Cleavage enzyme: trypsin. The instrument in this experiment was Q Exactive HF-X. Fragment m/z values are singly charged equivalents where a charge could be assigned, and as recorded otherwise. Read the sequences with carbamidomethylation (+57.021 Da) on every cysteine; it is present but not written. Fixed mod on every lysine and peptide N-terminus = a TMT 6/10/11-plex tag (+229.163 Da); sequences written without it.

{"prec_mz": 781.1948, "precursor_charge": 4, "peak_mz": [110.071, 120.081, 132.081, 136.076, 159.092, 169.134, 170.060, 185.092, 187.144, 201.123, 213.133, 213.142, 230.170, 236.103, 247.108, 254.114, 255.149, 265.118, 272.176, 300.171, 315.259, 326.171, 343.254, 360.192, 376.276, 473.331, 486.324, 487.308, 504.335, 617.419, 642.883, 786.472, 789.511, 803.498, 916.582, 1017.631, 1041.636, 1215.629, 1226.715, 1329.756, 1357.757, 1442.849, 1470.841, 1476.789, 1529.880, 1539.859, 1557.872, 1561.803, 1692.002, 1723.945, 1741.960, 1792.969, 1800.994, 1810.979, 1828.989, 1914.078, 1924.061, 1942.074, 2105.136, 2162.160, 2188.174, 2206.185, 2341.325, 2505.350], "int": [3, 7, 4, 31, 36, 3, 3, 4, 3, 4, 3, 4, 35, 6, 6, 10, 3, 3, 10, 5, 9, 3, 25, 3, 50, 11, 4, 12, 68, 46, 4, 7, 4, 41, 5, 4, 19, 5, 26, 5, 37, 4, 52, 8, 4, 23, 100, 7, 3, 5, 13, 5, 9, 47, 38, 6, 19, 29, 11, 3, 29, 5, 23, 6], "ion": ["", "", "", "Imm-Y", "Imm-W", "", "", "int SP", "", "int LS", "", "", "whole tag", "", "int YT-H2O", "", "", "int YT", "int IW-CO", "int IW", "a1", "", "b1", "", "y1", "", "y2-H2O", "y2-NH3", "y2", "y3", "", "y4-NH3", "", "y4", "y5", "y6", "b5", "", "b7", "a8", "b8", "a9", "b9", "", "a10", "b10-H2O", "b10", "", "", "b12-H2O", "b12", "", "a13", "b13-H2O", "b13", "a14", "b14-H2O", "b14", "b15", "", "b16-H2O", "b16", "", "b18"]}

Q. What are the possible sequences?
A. IPEKDGQMLSPSSLYTIWLQK (confident, 99%)